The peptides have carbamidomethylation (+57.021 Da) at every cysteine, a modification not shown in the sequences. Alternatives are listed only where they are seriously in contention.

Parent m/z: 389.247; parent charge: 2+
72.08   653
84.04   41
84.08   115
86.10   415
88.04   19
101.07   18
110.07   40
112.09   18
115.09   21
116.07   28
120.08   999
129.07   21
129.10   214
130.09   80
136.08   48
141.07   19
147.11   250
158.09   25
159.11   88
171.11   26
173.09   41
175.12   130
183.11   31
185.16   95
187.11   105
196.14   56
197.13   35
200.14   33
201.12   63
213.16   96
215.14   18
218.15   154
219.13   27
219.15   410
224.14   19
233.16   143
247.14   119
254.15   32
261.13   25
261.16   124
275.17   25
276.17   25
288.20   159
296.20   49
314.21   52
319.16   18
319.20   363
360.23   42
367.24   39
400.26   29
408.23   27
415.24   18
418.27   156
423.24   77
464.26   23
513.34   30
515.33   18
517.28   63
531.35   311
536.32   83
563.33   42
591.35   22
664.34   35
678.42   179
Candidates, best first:
1) VFLVTAK	99%
Elemental formula: C38H64N8O9
Theoretical neutral mass: 776.4796 Da
Intensity explained: 77%
Cleavages seen: 6 of 6
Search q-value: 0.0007
Protein match: Ribosome recycling factor protein (TGME49_216530, S8ETD3)
Residues whose order the peaks leave open: none
Interpreted peaks: Imm-V at 72.08, Imm-K-NH3 at 84.08, Imm-L/I at 86.10, Imm-F at 120.08, y1-H2O at 129.10, y1-NH3 at 130.09, y1 at 147.11, int(TA) at 173.09, int(LV-CO) at 185.16, y2-H2O at 200.14, y2-NH3 at 201.12, int(LV) at 213.16, y2 at 218.15, a2 at 219.15, int(FL-CO) at 233.16, b2 at 247.14, int(FL) at 261.16, int(LVT-H2O) at 296.20, int(LVT) at 314.21, y3 at 319.20, b3 at 360.23, y4-H2O at 400.26, y4 at 418.27, y5-H2O at 513.34, y5 at 531.35, y6 at 678.42

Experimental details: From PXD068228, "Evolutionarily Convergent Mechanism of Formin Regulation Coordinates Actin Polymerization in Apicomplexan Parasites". Sample source (organism): Toxoplasma gondii ME49. The sample: strain: ME49; extract: in-gel tryptic digest. Peptides were produced with trypsin as the protease. Instrument for these spectra: Orbitrap Eclipse.